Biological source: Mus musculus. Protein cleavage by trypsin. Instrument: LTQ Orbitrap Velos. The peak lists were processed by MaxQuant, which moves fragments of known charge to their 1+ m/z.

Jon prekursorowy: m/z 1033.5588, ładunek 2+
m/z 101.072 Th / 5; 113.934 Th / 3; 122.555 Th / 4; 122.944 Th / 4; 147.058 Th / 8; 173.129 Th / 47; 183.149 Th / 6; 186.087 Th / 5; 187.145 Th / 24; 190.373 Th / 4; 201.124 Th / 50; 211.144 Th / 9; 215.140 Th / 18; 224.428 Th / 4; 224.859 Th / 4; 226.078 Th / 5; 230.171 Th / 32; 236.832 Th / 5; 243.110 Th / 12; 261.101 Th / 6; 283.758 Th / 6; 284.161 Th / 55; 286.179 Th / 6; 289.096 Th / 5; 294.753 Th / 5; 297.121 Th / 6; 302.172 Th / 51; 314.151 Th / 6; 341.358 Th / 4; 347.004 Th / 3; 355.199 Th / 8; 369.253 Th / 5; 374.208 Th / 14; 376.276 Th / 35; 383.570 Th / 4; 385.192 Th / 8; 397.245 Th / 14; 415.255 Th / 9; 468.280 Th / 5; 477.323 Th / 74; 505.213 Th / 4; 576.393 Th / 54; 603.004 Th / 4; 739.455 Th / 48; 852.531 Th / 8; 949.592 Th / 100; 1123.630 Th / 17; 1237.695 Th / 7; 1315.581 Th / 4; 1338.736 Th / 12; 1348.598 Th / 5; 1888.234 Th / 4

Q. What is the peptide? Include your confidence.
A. SITIANQTNC(+71.04)PLYVTK(+229.16)
Probability: 0.99
Next best: none in contention

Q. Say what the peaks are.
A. 101.07 -> immonium Q, 173.13 -> a2, 183.15 -> int(PL-CO), 186.09 -> int(AN), 187.15 -> int(IT-CO), 201.12 -> b2, 211.14 -> int(PL), 215.14 -> int(IT), 230.17 -> tag ion, 243.11 -> int(NQ), 261.10 -> int(NC(+71.04)-CO), 284.16 -> b3-H2O, 289.10 -> int(NC(+71.04)), 302.17 -> b3, 374.21 -> int(PLY), 376.28 -> y1, 385.19 -> int(C(+71.04)PL), 397.25 -> b4-H2O, 415.26 -> b4, 468.28 -> b5-H2O, 477.32 -> y2, 576.39 -> y3, 739.46 -> y4, 949.59 -> y6, 1123.63 -> y7, 1338.74 -> y9